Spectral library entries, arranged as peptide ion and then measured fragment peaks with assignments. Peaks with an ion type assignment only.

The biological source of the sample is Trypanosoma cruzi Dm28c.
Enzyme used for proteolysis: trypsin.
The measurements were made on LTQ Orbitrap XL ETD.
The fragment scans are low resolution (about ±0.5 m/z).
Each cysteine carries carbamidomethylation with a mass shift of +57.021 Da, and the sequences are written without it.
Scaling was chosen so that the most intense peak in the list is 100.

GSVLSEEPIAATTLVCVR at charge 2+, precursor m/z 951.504
434.20 / 18 "y3"
533.28 / 16 "y4"
646.39 / 7 "y5"
684.37 / 13 "b7-H2O"
702.35 / 7 "b7"
747.43 / 13 "y6"
830.40 / 6 "y7-H2O"
848.48 / 27 "y7"
849.46 / 9 "y7 13C"
894.56 / 5 "b9-H2O"
912.47 / 9 "b9"
913.58 / 5 "b9 13C"
919.46 / 30 "y8"
920.53 / 22 "y8 13C"
965.60 / 5 "b10-H2O"
983.53 / 8 "b10"
990.46 / 25 "y9"
991.48 / 14 "y9 13C"
1054.48 / 6 "b11"
1103.66 / 6 "y10"
1155.53 / 5 "b12"
1200.59 / 100 "y11"
1201.56 / 63 "y11 13C"
1329.68 / 17 "y12"
1330.61 / 10 "y12 13C"
1458.78 / 6 "y13"
1459.63 / 5 "y13 13C"
1545.71 / 9 "y14"
1546.78 / 9 "y14 13C"
Probability correct: 0.99